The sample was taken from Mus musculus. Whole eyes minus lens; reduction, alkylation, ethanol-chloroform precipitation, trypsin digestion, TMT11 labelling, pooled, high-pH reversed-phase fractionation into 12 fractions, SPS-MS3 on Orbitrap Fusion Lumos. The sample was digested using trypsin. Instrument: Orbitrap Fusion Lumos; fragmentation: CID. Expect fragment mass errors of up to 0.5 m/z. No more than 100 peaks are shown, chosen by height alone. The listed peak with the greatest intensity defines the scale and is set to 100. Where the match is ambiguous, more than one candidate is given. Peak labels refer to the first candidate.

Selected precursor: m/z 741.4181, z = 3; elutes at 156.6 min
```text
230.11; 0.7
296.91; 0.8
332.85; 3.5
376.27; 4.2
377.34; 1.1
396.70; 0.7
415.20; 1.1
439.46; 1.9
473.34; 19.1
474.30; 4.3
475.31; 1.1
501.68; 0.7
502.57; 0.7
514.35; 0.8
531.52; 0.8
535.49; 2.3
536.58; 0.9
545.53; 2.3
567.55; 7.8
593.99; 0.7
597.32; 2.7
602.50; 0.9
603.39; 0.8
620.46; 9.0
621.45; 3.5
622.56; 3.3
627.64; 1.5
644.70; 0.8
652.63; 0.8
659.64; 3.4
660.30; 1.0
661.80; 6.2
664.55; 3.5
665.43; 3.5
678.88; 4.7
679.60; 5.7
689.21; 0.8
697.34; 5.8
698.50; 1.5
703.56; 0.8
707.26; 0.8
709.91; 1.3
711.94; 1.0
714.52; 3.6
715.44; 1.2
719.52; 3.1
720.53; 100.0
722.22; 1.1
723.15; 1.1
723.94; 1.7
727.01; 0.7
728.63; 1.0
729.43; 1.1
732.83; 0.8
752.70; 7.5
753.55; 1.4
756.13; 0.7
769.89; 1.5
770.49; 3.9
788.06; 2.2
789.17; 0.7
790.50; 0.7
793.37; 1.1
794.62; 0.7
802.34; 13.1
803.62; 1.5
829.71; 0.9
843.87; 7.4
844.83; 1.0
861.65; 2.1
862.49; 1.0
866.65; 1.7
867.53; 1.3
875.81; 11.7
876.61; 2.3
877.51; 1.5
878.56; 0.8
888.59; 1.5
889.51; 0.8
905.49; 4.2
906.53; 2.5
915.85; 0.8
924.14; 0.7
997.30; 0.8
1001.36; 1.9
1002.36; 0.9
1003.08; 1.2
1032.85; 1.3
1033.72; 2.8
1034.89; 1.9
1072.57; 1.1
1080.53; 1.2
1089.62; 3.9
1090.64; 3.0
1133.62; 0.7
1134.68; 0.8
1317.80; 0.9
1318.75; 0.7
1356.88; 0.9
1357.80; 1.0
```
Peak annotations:
- b3(2+), 332.85
- y1, 376.27
- y1 13C, 377.34
- y2, 473.34
- y2 13C, 474.30
- b7(2+), 545.53
- y8(2+), 567.55
- y3, 620.46
- y3 13C, 621.45
- y10(2+), 659.64
- b10(2+), 678.88
- y4, 719.52
- b11(2+), 752.70
- b12(2+), 802.34
- b13(2+), 875.81
- b5, 905.49
- b7, 1089.62
- b7 13C, 1090.64
Likeliest peptide: [TMT6plex]-YRDQIPSPGLM[Oxidation]VFPK[TMT6plex] (highly likely)
Protein's organism: Mus musculus
Neutral mass: 2221.232 Da
Order not fixed by the main ion series: Y1-D3, Q4-I5, P6-S7, P8-L10